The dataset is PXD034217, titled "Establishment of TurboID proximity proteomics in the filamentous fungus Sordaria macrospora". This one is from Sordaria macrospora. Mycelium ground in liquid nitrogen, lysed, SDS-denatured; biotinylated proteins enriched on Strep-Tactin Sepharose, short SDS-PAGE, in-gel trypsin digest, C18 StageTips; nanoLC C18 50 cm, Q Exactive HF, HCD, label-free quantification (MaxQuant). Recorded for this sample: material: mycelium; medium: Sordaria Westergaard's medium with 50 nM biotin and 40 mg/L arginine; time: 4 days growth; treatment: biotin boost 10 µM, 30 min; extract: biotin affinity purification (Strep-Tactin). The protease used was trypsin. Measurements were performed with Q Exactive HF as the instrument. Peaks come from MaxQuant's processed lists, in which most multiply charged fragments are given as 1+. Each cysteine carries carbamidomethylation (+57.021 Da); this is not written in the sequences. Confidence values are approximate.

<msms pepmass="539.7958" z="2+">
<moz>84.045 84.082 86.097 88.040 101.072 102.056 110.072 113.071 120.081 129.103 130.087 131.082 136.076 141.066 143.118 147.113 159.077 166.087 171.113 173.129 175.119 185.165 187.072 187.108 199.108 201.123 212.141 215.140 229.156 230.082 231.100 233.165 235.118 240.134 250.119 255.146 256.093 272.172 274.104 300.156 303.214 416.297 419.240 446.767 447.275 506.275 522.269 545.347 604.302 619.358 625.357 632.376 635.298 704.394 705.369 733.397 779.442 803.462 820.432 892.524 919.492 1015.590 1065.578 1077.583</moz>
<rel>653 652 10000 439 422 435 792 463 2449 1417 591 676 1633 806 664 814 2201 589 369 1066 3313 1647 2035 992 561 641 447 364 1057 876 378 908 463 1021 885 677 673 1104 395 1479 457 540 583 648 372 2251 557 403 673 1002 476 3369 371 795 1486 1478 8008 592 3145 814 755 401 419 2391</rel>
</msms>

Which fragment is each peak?
175.119 (y1), 303.214 (y2), 416.297 (y3), 545.347 (y4), 632.376 (y5), 779.442 (y6), 892.524 (y7), 446.767 (y7²⁺), 187.072 (b2), 300.156 (b3), 88.040 (a1), 159.077 (a2), 84.045 (Imm-E-H2O), 84.082 (Imm-K-NH3), 86.097 (Imm-L/I), 102.056 (Imm-E), 120.081 (Imm-F)

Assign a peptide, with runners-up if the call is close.
DAIFSELKR - 0.99

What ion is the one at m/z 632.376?
The annotation at m/z 632.376 is y5, which stands for the last 5 residues (SELKR), charge 1+.